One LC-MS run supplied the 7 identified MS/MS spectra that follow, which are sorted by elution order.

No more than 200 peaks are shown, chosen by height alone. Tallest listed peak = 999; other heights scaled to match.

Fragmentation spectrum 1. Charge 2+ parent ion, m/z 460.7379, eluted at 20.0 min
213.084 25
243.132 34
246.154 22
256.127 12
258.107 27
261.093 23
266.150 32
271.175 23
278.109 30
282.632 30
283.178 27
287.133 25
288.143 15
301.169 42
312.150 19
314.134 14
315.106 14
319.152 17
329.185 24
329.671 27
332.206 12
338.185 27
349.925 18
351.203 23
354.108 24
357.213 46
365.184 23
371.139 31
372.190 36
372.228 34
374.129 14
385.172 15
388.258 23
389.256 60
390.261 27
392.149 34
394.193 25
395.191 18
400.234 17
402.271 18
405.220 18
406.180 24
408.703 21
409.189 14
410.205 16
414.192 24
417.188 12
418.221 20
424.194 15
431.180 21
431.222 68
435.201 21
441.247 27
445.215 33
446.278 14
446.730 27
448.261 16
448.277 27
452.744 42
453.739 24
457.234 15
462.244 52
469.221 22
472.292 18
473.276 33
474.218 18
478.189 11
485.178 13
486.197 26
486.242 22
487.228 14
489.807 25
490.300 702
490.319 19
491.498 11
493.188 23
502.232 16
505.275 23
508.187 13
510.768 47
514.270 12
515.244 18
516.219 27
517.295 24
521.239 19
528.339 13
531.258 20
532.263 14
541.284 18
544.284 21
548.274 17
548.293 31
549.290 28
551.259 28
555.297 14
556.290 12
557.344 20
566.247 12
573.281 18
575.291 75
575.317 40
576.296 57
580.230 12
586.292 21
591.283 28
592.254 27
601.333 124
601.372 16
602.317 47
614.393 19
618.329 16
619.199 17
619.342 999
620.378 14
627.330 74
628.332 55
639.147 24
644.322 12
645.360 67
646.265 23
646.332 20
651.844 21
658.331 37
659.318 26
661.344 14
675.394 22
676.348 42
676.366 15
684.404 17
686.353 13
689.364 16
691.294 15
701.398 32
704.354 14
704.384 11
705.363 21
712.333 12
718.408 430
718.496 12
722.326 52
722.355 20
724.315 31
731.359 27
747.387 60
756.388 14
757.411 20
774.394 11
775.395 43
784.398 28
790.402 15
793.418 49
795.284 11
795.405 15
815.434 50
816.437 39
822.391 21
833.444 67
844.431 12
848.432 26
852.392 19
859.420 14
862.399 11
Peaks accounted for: y3 +TLR = 389.256; y4 +T = 490.300; y5 +E = 619.342; y6 +V = 718.408; y7 +D = 833.444; b4 = 431.180; y2-NH3 = 271.175; y3-NH3 = 372.228; y4-H2O = 472.292; y4-NH3 = 473.276; y5-H2O = 601.333; y5-NH3 = 602.317; y5-H2O++ = 301.169; y6-NH3 = 701.398; y6-NH3++ = 351.203; y7-H2O = 815.434; y7-NH3++ = 408.703; y3 isotope = 390.261; y7-H2O isotope = 816.437
Likeliest peptide: SDVETTLR
Estimated confidence: 0.99
Competing matches: -
Probable co-eluting peptide: ATAQLMER, charge 2, m/z 460.24; its peaks: b4 = 372.190; y3 = 435.201; y5 = 676.348; y6 = 747.387; y7 = 848.432

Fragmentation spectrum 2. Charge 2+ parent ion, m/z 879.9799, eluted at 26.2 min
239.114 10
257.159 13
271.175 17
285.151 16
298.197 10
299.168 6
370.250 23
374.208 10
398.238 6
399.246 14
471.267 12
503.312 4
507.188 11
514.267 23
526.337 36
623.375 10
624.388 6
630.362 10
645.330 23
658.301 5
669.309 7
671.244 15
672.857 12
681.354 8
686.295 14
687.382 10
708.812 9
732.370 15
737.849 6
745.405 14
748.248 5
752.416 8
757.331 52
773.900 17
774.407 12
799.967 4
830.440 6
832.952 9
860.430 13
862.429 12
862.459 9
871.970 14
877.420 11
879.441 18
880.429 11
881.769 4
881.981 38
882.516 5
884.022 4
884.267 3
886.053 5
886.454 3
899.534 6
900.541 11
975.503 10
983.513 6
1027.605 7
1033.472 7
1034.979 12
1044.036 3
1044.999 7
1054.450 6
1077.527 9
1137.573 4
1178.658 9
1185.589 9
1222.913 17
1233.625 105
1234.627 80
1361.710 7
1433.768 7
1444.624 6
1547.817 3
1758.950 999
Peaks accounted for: y5 = 645.330; y6 +S = 732.370; y7 +Q = 860.430; y10 +PYI = 1233.625; y11 +K = 1361.710; y11++ = 681.354; y13++ +GA = 745.405; y14++ +G = 773.900; y15++ +I = 830.440; b5 = 398.238; b6 +K = 526.337; b9 +PYI = 899.534; b10 +Q = 1027.605; y4-NH3 = 514.267; y11-NH3++ = 672.857; b9-NH3 = 882.516; precursor = 1758.950; y14++ isotope = 774.407; y10 isotope = 1234.627
Likeliest peptide: VIGGAKPYIQSNNLER
Estimated confidence: 0.90
Competing matches: -

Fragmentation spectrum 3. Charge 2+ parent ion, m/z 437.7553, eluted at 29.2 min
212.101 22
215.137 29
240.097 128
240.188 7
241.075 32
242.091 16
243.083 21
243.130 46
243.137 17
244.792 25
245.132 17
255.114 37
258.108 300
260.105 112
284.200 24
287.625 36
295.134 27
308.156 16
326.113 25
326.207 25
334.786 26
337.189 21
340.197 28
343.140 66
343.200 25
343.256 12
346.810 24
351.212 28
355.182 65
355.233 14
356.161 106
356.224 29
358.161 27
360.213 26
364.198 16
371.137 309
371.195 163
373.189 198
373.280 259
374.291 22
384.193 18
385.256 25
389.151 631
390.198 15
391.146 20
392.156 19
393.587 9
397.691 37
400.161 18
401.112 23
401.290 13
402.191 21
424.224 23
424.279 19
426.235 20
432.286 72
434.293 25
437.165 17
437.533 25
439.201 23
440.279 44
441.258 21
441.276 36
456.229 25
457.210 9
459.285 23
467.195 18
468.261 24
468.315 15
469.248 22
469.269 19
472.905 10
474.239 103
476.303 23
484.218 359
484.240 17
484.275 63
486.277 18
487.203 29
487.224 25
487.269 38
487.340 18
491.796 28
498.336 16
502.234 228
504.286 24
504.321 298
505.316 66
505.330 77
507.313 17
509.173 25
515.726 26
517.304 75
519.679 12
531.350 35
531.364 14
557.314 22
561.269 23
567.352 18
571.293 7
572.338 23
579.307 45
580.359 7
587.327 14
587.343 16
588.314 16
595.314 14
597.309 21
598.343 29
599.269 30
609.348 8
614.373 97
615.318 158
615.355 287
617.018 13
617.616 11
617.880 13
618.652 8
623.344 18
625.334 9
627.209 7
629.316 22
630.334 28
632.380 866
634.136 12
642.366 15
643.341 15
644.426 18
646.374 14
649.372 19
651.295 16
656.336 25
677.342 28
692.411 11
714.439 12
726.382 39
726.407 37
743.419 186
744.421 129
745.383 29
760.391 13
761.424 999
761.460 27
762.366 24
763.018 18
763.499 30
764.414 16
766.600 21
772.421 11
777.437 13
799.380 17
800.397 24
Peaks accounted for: y3 +LIK = 373.280; y4 +M = 504.321; y5 +Q = 632.380; y6 +E = 761.424; b2 +IE = 243.137; b3 +Q = 371.195; b4 +M = 502.234; b5 +L = 615.318; y5-NH3 = 615.355; y6-H2O = 743.419; b4-H2O = 484.218; b5-H2O = 597.309; a2 = 215.137; a3 = 343.200; a4 = 474.239; int EQ-H2O = 240.097; int ML = 245.132; int EQ = 258.108; int QM = 260.105; int EQM-H2O = 371.137; int QML = 373.189; int EQM = 389.151; int QMLI = 486.277; y6-H2O isotope = 744.421
Likeliest peptide: IEQMLIK
Estimated confidence: 0.99
Competing matches: -

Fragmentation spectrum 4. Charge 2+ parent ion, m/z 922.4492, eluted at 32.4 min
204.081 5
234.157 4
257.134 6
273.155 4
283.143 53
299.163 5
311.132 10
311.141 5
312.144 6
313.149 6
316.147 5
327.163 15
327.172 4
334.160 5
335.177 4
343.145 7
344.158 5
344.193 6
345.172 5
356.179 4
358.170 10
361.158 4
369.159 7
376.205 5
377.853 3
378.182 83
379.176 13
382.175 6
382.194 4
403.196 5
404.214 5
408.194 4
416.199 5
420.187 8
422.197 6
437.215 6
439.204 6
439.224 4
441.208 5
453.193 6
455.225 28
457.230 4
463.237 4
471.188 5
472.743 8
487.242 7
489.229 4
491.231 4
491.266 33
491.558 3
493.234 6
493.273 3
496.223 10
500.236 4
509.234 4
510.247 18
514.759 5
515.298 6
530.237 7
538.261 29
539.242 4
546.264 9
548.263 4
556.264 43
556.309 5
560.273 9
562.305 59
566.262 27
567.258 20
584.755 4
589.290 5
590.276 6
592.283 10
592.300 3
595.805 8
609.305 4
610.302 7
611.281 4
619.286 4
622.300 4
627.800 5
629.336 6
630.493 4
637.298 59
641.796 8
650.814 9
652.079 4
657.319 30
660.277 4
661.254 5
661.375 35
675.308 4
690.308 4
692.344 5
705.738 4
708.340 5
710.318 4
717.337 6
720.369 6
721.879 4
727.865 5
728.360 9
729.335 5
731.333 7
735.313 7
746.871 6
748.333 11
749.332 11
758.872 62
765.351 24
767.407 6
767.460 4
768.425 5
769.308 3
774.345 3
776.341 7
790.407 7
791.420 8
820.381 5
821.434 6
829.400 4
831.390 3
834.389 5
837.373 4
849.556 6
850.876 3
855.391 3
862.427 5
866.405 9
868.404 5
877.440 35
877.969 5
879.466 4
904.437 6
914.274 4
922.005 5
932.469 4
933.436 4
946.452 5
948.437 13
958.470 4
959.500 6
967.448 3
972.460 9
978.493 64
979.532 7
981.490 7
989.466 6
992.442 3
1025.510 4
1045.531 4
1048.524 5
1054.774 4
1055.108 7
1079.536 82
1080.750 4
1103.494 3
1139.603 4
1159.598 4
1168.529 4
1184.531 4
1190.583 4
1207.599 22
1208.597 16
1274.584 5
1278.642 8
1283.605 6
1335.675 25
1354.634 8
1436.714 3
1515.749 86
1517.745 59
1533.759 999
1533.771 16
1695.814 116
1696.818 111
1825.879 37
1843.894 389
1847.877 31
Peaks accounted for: y3 +C(cam)AK = 378.182; y4 +I = 491.266; y5 +A = 562.305; y6 +V = 661.375; y7 +E = 790.407; y8 +S = 877.440; y8++ = 439.224; y9 +T = 978.493; y10 +T = 1079.536; y11 +Q = 1207.599; y12 +A = 1278.642; y14 +TG = 1436.714; y15 +P = 1533.759; b2 +FY = 311.141; b3 +P = 408.194; b4 +T = 509.234; b5 +G = 566.262; b6 +A = 637.298; b7 +Q = 765.351; b8 +T = 866.405; b9 +T = 967.448; y3-NH3 = 361.158; y11-NH3 = 1190.583; y15-H2O = 1515.749; y15-NH3++ = 758.872; b4-H2O = 491.231; b6-H2O = 619.286; b7-NH3 = 748.333; a2 = 283.143; a6 = 609.305; precursor = 1843.894; int TGAQ = 358.170; int AIC(cam)A = 416.199; int PTGAQ = 455.225; y11 isotope = 1208.597
Likeliest peptide: FYPTGAQTTSEVAIC(cam)AK
Estimated confidence: 0.99
Competing matches: -

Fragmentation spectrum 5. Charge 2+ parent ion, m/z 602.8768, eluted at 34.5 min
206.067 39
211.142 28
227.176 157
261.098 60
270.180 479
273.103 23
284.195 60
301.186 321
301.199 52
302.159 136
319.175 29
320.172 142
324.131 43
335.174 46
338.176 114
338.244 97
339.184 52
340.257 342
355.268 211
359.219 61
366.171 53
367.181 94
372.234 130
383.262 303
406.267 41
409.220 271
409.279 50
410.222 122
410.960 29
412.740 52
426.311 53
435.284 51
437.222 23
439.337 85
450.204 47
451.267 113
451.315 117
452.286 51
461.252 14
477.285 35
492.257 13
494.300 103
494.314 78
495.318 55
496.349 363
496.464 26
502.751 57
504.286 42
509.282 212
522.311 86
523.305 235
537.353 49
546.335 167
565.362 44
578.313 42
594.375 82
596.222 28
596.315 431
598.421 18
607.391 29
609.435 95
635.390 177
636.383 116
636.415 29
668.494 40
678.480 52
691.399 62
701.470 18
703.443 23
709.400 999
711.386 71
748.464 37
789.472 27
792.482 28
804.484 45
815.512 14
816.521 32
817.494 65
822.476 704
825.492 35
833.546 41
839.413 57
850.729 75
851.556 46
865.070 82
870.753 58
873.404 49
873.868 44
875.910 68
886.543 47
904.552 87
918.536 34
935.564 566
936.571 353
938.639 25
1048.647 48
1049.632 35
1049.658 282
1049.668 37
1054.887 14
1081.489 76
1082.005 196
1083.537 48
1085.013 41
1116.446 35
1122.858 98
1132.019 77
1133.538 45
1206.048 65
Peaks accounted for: y3 +PGK = 301.186; y5 +HA = 509.282; y6 +S = 596.315; y7 +I = 709.400; y8 +L = 822.476; y9 +L = 935.564; y10 +I = 1048.647; b3 +GVI = 270.180; b4 +L = 383.262; b5 +L = 496.349; b6 +I = 609.435; b9 +SHA = 904.552; y5-NH3 = 492.257; y6-H2O = 578.313; y7-H2O = 691.399; y8-H2O = 804.484; y9-NH3 = 918.536; y11-H2O++ = 565.362; b8-H2O = 815.512; b9-H2O = 886.543; a4 = 355.268; int IL = 227.176; int ILL = 340.257; int ISHA = 409.220; int LISH = 451.267; int ISHA isotope = 410.222; y9 isotope = 936.571
Likeliest peptide: GVILLISHAPGK
Estimated confidence: 0.99
Competing matches: -

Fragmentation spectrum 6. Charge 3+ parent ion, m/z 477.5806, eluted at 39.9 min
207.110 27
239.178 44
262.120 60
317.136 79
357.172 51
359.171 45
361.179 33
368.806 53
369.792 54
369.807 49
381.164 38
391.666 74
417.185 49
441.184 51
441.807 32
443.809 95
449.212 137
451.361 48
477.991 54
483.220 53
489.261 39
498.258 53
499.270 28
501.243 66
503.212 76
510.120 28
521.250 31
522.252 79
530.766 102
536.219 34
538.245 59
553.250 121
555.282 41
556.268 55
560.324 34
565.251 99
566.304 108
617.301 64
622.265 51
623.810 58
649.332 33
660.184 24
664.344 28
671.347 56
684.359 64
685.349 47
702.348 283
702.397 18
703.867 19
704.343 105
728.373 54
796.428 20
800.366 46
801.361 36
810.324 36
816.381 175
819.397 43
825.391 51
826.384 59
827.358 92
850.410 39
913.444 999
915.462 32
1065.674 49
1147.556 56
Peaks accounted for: y3 +HWR = 498.258; y4 +G = 555.282; y5 +F = 702.348; y6 +N = 816.381; y7 +P = 913.444; y8++ +F = 530.766; y9 +S = 1147.556; y10++ +V = 623.810; y4-NH3 = 538.245; y8-NH3++ = 522.252; y11-H2O++ = 671.347; b9-H2O = 915.462; int NF = 262.120; int FPN = 359.171; int PNFGH = 553.250
Likeliest peptide: AIVSFPNFGHWR
Estimated confidence: 0.99
Competing matches: -

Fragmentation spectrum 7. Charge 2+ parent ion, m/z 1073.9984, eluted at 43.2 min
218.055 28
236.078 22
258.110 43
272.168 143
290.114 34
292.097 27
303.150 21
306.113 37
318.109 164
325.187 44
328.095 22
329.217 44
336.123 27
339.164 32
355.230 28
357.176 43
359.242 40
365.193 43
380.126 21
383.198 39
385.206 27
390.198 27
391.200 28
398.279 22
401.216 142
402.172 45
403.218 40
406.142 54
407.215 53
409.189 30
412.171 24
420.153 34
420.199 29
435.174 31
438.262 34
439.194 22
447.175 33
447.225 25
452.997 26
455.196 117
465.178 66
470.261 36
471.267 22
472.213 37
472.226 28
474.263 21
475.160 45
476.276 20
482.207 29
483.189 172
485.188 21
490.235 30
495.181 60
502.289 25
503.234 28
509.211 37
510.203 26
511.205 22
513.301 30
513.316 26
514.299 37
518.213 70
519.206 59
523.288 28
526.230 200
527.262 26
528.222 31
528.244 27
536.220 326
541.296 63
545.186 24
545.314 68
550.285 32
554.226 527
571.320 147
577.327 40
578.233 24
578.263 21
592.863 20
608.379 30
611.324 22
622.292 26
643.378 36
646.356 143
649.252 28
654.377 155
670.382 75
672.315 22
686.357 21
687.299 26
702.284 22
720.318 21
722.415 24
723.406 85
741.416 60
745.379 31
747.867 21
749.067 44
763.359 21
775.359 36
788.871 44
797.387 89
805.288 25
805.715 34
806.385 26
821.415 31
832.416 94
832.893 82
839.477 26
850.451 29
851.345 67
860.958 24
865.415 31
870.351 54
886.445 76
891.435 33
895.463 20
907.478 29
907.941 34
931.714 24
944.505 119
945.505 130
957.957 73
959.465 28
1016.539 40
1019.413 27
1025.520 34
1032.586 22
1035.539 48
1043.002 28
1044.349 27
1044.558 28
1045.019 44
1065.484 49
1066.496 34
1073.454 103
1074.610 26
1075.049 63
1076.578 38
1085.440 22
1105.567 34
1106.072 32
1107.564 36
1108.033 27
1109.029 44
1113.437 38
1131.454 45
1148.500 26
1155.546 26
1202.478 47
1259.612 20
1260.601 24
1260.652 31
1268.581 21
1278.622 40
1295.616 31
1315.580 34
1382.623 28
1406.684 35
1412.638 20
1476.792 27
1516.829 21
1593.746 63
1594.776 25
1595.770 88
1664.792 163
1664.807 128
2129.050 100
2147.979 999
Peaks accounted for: y3 +AIR = 359.242; y4 +D = 474.263; y5 +A = 545.314; y6 +T = 646.356; y8 +GE = 832.416; y9 +L = 945.505; y10 +A = 1016.539; y12 +DF = 1278.622; y15 +PSM = 1593.746; y15++ = 797.387; y16 +A = 1664.792; y16++ = 832.893; b3 +SM(ox)T = 336.123; b4 +F = 483.189; b5 +A = 554.226; b10 = 1131.454; b11 +A = 1202.478; b12 +L = 1315.580; y12-H2O = 1260.601; y15-NH3++ = 788.871; b3-H2O = 318.109; b4-H2O = 465.178; b5-H2O = 536.220; b8-H2O = 851.345; b10-H2O = 1113.437; a4 = 455.196; a5 = 526.230; precursor-NH3++ = 1065.484; int ADA = 258.110; int DFAL = 447.225; int PSMDF = 578.233
Likeliest peptide: SM(ox)TFAPSMDFALGETADAIR
Estimated confidence: 0.90
Competing matches: -
Probable co-eluting peptide: LVADAAISFTDNC(cam)VVGIEPR, charge 2, m/z 1074.04; its peaks: y3 = 401.216; b5 = 470.261; y4 = 514.299; b6 = 541.296; y5 = 571.320; b8 = 741.416; y11 = 1259.612; y12 = 1406.684

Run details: The sample derives from Caulobacter vibrioides NA1000. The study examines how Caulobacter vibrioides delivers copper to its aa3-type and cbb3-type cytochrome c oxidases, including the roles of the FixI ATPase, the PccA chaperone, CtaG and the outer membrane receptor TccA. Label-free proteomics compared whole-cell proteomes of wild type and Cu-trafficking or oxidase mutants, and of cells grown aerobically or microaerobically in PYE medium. Experimental condition: strain: NA1000; material: whole cells. Enzyme used for proteolysis: trypsin. Acquisition was done on timsTOF Pro.